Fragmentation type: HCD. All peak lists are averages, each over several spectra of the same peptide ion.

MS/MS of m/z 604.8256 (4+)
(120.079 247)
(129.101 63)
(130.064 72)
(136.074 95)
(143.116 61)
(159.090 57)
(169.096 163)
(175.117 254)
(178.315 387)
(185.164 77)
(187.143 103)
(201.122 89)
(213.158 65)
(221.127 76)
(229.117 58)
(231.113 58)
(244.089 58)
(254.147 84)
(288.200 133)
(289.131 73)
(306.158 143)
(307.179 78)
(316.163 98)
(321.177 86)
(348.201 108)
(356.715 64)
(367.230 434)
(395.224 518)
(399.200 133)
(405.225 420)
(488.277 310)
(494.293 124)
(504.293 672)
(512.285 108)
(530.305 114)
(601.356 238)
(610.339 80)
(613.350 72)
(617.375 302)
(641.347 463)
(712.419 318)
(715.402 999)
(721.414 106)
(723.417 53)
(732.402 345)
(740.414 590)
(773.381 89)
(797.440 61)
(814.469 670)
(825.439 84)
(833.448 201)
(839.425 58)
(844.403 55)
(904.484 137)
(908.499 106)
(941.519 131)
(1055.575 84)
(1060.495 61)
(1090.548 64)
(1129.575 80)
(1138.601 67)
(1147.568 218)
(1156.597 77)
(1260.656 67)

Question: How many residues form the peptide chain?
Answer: It has 22 residues.

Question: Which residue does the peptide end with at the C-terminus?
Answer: Arginine, R.

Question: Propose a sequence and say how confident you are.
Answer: LRGWQVPAFTLGGEATDIVVMR
P(correct): 0.99
Not ruled out: none close

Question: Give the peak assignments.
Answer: 504.293 (y4); 740.414 (b6); 641.347 (b5); 405.225 (y3); 732.402 (y6); 712.419 (a6); 617.375 (y5); 175.117 (y1); 120.079 (Imm-F); 1147.568 (y11); 833.448 (y7); 169.096 (internal PA); 306.158 (y2); 904.484 (y8); 908.499 (b8); 316.163 (internal PAF); 201.122 (internal DI-CO); 321.177 (b5++); 1055.575 (b9); 185.164 (internal IV-CO); 289.131 (y2-NH3); 613.350 (a5); 1138.601 (b10-H2O); 1260.656 (y12); 213.158 (internal IV); 1090.548 (y10); 229.117 (internal DI); 231.113 (internal VM); 244.089 (internal GGE); 159.090 (Imm-W)

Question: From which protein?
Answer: Glutamate decarboxylase alpha (gadA, P69908), residues 401 to 422 (shared; other genes: 1).

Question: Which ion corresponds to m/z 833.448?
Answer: The ion y7 gives the peak at m/z 833.448; it corresponds to the last 7 residues (TDIVVMR), charge 1+.